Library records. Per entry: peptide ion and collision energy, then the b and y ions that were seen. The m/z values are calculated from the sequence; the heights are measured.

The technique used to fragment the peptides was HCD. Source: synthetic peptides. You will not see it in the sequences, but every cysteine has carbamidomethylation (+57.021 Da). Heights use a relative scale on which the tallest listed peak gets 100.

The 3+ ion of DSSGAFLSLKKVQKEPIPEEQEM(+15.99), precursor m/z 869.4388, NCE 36
166.053|100 <y1>
203.066|21 <b2>
290.098|1 <b3>
295.096|26 <y2>
347.120|12 <b4>
418.157|32 <b5>
423.154|8 <y3>
552.197|2 <y4>
565.225|14 <b6>
678.309|5 <b7>
745.422|3 <b14²⁺>
765.341|3 <b8>
778.292|32 <y6>
809.944|4 <b15²⁺>
858.470|4 <b16²⁺>
878.425|1 <b9>
915.012|11 <b17²⁺>
921.487|1 <y15²⁺>
988.429|2 <y8>
1021.546|2 <y17²⁺>
1028.060|3 <b19²⁺>
1092.581|3 <b20²⁺>
1095.080|1 <y18²⁺>
1134.615|4 <b11>
1156.610|4 <b21²⁺>
1221.132|1 <b22²⁺>
1233.684|2 <b12>

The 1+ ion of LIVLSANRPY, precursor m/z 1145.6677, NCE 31
227.175|29 <b2>
279.134|30 <y2>
326.244|45 <b3>
435.235|10 <y3>
439.328|12 <b4>
526.360|8 <b5>
549.278|6 <y4>
597.397|5 <b6>
620.315|9 <y5>
707.347|8 <y6>
711.440|4 <b7>
820.431|4 <y7>
867.541|100 <b8>
919.500|5 <y8>
964.594|8 <b9>

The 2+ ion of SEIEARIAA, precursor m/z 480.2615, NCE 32
161.092|5 <y2>
217.082|69 <b2>
330.166|5 <b3>
343.677|3 <b6²⁺>
372.224|6 <y7²⁺>
430.277|7 <y4>
459.209|1 <b4>
501.314|53 <y5>
630.357|100 <y6>
686.347|8 <b6>
743.441|98 <y7>
799.431|5 <b7>
870.468|2 <b8>
872.484|2 <y8>

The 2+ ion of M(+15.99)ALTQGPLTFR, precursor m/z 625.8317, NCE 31
175.119|6 <y1>
219.080|54 <b2>
322.187|10 <y2>
332.164|53 <b3>
423.235|8 <y3>
433.212|7 <b4>
633.372|23 <y5>
690.393|72 <y6>
818.452|50 <y7>
919.500|100 <y8>
1032.584|42 <y9>
1103.621|10 <y10>

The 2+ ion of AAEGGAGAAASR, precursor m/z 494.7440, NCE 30
143.081|47 <b2>
272.124|13 <b3>
302.164|4 <y7²⁺>
329.146|2 <b4>
333.188|13 <y3>
386.167|7 <b5>
404.225|36 <y4>
423.707|5 <y10²⁺>
457.204|4 <b6>
459.225|5 <y11²⁺>
475.262|22 <y5>
532.284|80 <y6>
603.321|26 <y7>
660.342|35 <y8>
717.364|100 <y9>
846.406|31 <y10>
917.444|3 <y11>

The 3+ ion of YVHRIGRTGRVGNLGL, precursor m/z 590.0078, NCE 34
132.102|100 <y1>
189.123|95 <y2>
263.139|28 <b2>
302.207|8 <y3>
400.198|23 <b3>
441.756|38 <b7²⁺>
492.280|10 <b8²⁺>
550.320|33 <y11²⁺>
556.299|18 <b4>
598.842|8 <b10²⁺>
606.862|56 <y12²⁺>
676.887|49 <b12²⁺>
726.405|46 <b6>
733.908|23 <b13²⁺>
753.442|26 <y14²⁺>
785.463|15 <y8>
886.510|31 <y9>